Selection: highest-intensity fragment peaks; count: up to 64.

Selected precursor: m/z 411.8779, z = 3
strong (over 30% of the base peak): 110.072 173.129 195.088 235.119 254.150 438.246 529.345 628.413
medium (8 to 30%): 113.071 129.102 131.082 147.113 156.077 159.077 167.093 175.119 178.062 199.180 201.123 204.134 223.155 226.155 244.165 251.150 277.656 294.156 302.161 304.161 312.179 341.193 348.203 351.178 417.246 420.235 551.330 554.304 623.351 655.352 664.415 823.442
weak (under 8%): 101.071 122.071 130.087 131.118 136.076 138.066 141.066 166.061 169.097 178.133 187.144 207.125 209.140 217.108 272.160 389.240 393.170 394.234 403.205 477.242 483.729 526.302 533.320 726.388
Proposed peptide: HIC[Carbamidomethyl]PATHIER
Est. probability: 99%
Formula: C52H84N18O15S | Calculated monoisotopic mass: 1232.6084 Da | Precursor mass error: +2.8 ppm | Bond coverage: 8 of 9 | Source protein: Cytochrome b5 domain-containing protein 1 (CHLRE_09g403200v5, A0A2K3DCN8) | Protein positions: 74-83 | Measured neutral mass: 1232.612 Da | Order not fixed by the main ion series: H1-I2
Assignments: imm. H (110.072), y1 (175.119), a2 (223.155), b2 (251.150), y4++ (277.656), y2 (304.161), b3-H2O (393.170), y3 (417.246), y8-NH3++ (483.729), y4 (554.304), y5 (655.352), y6 (726.388), y7 (823.442)
Probably co-isolated: GHVGVVVR (2+, m/z 411.75): b2 (195.088), b3 (294.156), b4 (351.178), y5 (529.345), y6 (628.413)

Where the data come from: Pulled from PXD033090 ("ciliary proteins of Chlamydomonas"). Organism(s): Chlamydomonas reinhardtii. Conditions of this sample: strain: 21gr (CC-1690, mt+); genotype: wild type; material: cilia. The digesting enzyme was trypsin. Peptides were fragmented with HCD and the spectra were recorded on Q Exactive HF.